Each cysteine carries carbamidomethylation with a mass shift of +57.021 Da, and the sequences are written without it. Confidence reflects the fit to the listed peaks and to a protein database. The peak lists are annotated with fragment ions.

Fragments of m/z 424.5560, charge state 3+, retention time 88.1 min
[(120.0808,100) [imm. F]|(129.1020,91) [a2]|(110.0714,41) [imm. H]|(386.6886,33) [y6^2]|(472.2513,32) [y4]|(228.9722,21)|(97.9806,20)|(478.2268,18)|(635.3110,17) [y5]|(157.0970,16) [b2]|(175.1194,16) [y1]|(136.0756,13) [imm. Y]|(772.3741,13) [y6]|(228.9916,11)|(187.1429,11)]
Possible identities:
  GVFPVHYPAER	firm, 99%
Modifications: none; Molecular formula: C60H86N16O15; Theoretical neutral mass: 1270.6459 Da; Precursor error: +0.2 ppm; From protein: Pyruvate kinase (pyk-1, B7WNA0); Location: 850-860

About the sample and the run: organism=Caenorhabditis elegans. Conditions of this sample: material: whole animals, neuronal proteins labelled by TurboID; genotype: pkc-1(nj3) loss of function; pan-neuronal TurboID; time: young adult; extract: streptavidin-enriched proteins, total peptides. Cleavage enzyme: trypsin. Measured on Q Exactive HF (HCD).